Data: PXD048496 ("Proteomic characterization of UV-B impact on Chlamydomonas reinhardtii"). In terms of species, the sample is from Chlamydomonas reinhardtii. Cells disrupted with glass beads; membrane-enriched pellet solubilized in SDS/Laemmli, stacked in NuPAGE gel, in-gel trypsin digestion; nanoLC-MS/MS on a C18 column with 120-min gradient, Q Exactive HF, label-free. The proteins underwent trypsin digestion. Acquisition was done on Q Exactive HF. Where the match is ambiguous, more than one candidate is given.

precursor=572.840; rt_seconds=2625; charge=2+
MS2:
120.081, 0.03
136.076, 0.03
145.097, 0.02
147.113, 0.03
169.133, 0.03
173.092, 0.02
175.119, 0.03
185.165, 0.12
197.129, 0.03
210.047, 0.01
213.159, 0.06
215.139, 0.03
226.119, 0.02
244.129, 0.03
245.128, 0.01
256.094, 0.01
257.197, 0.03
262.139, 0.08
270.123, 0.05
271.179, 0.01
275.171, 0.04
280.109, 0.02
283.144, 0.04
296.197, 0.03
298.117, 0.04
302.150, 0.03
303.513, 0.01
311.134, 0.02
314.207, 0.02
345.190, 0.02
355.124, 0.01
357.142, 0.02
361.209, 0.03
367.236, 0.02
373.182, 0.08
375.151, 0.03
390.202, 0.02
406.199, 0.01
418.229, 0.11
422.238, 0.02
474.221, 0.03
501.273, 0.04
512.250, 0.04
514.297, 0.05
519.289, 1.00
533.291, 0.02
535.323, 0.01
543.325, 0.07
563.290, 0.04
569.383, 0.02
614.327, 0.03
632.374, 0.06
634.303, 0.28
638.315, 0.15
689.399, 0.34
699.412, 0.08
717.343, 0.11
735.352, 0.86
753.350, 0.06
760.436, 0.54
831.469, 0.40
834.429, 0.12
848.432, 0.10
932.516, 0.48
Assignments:
y1 +K: 147.113
y3 +GA: 275.171
y4 +F: 422.238
y5 +P: 519.289
y6 +L: 632.374
y7 +G: 689.399
y8 +A: 760.436
y9 +A: 831.469
y10 +T: 932.516
b2 +VL: 213.159
b3 +T: 314.207
y11-H2O 2+: 514.297
b3-H2O: 296.197
b4-H2O: 367.236
a2: 185.165
internal-TA-CO: 145.097
internal-TA: 173.092
internal-LT-H2O: 197.129
internal-LT: 215.139
internal-TAA-H2O: 226.119
internal-TAA: 244.129
internal-PF: 245.128
internal-PFG: 302.150
F immonium: 120.081
First choice: VLTAAGLPFGAK [near certain]
Modified residues: none; Chemical formula: C54H89N13O14; Share of listed intensity explained: 55%; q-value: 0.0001; Measured neutral mass: 1143.665 Da; Residues whose order the peaks leave open: V1-L2, G10-A11